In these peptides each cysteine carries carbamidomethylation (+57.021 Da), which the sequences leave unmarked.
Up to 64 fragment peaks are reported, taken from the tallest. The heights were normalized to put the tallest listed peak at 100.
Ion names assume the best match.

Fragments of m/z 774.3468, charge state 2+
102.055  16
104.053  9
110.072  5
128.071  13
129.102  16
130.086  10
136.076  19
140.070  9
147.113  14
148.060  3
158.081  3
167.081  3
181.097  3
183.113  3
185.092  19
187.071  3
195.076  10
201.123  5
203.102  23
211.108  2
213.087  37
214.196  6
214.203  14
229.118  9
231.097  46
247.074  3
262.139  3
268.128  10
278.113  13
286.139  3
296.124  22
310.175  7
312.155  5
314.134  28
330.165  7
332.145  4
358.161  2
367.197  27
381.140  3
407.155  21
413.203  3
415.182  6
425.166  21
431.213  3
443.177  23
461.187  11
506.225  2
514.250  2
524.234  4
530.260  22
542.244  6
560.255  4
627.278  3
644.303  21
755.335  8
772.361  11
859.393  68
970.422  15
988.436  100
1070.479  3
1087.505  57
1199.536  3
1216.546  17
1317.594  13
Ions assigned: 147.113 is y1, 310.175 is y2, 367.197 is y3, 530.260 is y4, 644.303 is y5, 772.361 is y6, 859.393 is y7, 988.436 is y8, 1087.505 is y9, 1216.546 is y10, 1317.594 is y11, 231.097 is b2, 332.145 is b3, 461.187 is b4, 560.255 is b5, 129.102 is y1-H2O, 130.086 is y1-NH3, 627.278 is y5-NH3, 755.335 is y6-NH3, 970.422 is y8-H2O, 1070.479 is y9-NH3, 213.087 is b2-H2O, 314.134 is b3-H2O, 443.177 is b4-H2O, 542.244 is b5-H2O, 102.055 is a1, 203.102 is a2, 201.123 is EV-CO internal, 211.108 is EV-H2O internal, 229.118 is EV internal, 278.113 is NY internal, 312.155 is TEV-H2O internal, 330.165 is TEV internal, 358.161 is EVE internal, 431.213 is TTEV internal, 136.076 is immonium Y
Interpretation: ETTEVESQNYGYK (0.99)
PTMs: none | Matched intensity: 76% | Bonds covered: 11 of 12 | Taxon: Synechocystis sp. | Order not fixed by the main ion series: E1-T2

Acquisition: The specimen is from Synechocystis sp. PCC 6803. Peptides were generated by digestion with trypsin. The instrument was Q Exactive HF. The peak lists were processed by MaxQuant, which moves fragments of known charge to their 1+ m/z.